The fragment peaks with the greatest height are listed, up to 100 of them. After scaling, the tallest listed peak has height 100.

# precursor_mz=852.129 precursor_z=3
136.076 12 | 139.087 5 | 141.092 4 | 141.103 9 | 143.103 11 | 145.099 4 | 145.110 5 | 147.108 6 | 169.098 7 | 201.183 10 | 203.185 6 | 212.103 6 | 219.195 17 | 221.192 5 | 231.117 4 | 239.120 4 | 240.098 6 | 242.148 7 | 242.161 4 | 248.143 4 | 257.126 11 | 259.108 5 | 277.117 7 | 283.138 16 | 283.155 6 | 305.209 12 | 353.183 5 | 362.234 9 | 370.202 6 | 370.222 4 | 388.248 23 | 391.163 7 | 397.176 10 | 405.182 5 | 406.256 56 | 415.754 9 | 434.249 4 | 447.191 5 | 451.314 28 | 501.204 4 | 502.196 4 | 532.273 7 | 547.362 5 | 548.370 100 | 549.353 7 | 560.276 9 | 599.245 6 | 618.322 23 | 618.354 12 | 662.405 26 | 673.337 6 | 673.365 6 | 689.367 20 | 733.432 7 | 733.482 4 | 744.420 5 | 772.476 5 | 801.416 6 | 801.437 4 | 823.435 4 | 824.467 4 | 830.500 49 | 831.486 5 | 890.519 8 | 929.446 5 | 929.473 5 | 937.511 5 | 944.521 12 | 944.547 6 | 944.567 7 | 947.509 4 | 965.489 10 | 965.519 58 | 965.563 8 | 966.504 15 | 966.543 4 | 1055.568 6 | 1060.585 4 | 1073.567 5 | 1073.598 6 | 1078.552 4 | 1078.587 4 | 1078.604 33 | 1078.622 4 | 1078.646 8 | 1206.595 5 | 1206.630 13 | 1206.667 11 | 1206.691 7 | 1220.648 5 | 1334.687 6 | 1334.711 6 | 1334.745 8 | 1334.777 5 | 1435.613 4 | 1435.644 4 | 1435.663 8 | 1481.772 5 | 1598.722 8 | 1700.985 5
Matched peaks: 136.076 immonium Y, 141.103 int. PA-CO, 169.098 int. PA, 212.103 int. NP, 242.148 int. LQ, 259.108 int. FE-H2O, 277.117 int. FE, 283.138 int. NPA, 305.209 tag ion, 406.256 b1, 415.754 y5^2, 451.314 y1, 548.370 y2, 662.405 y3, 689.367 b4, 830.500 y5, 944.547 y6, 947.509 b6-H2O, 965.519 b6, 1055.568 y7-H2O, 1060.585 b7-H2O, 1073.598 y7, 1078.604 b7, 1206.667 b8, 1220.648 y8, 1334.711 b9, 1481.772 b10
Assignment: (itraq8)-TPN(deam)AYILQQFENPANPK(itraq8)
Match confidence: highly likely, 95%
Formula: C102[13C]14H180N28[15N]2O34
Theoretical neutral mass: 2553.3689 Da
Explained intensity: 51%
Cleavages seen: 12 of 16
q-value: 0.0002
Order taken from the database: P2-A4, Y5-I6, P13-A14

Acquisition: Source species: Arachis hypogaea. Enzyme: trypsin. The mass spectrometer used for acquisition was TripleTOF 5600.